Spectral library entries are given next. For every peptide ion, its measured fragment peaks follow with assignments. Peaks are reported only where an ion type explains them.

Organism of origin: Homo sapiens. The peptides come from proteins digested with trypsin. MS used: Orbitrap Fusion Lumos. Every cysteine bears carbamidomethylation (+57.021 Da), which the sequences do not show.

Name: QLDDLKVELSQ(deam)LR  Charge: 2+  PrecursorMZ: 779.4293
175.119 (113) = y1+
214.156 (163) = a2+
224.140 (47) = b2-H2O+
225.124 (58) = b2-NH3+
231.061 (46) = internal-DD
242.151 (65) = b2+
242.187 (53) = internal-LK
288.204 (230) = y2+
339.167 (55) = b3-H2O+
340.152 (81) = b3-NH3+
344.147 (52) = internal-LDD
454.195 (137) = b4-H2O+
455.180 (240) = b4-NH3+
472.206 (83) = b4+
487.290 (59) = y8++
504.280 (86) = y4+
543.834 (82) = y9++
557.298 (33) = a5+
567.279 (44) = b5-H2O+
568.270 (54) = b5-NH3+
585.296 (39) = b5+
601.346 (36) = y10++
617.367 (165) = y5+
658.863 (66) = y11++
695.372 (29) = b6-H2O+
715.401 (42) = y12++
746.409 (401) = y6+
770.427 (512) = prec-H2O++
770.923 (1000) = prec-NH3++
795.429 (67) = b7-NH3+
845.479 (610) = y7+
973.575 (400) = y8+
1086.660 (170) = y9+
1201.683 (96) = y10+
1253.636 (26) = b11-NH3+
1316.711 (234) = y11+
Certainty: 0.95